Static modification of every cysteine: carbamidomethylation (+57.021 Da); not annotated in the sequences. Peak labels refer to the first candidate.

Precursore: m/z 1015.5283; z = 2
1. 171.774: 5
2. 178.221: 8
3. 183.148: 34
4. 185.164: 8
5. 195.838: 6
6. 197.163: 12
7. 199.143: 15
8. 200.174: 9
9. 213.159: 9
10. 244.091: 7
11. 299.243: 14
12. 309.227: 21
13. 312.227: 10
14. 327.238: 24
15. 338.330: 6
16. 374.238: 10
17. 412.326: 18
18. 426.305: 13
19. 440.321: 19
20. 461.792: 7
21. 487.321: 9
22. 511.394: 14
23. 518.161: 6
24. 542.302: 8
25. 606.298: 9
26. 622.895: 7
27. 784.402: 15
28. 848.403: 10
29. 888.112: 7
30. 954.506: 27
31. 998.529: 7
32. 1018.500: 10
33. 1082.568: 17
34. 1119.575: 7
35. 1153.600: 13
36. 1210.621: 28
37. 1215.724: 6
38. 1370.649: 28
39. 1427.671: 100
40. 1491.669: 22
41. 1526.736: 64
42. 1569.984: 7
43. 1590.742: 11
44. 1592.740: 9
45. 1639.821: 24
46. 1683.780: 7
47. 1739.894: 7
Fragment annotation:
  1427.671 y14-CH4SO
  1526.736 y15-CH4SO
  1370.649 y13-CH4SO
  1210.621 y12-CH4SO
  954.506 y9-CH4SO
  1639.821 y16-CH4SO
  327.238 b3
  1491.669 y14
  309.227 b3-H2O
  440.321 b4
  412.326 a4
  1082.568 y10-CH4SO
  784.402 y7-CH4SO
  299.243 a3
  1153.600 y11-CH4SO
  1590.742 y15
  312.227 internal-VVI
  1018.500 y9
  848.403 y7
  606.298 y5
  200.174 a2
  542.302 y5-CH4SO
Assignment: KVVIVGCGAQGLNQGLNM[Oxidation]R 90%
Elemental formula: C84H148N28O26S2; Precursor error: -6.9 ppm; Bond coverage: 6 of 18; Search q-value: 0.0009; Protein's organism: Flavobacterium johnsoniae; Residues whose order the peaks leave open: K1-V3, G6-Q10, G11-L12, N13-Q14, G15-R19

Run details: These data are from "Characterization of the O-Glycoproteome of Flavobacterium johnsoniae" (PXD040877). Material from Flavobacterium johnsoniae UW101 was analysed. Conditions of this sample: strain: UW101; material: soluble fraction; extract: SDS-PAGE gel bands, trypsin digest. The protease here was trypsin. What were the spectra measured on? Orbitrap Fusion Lumos.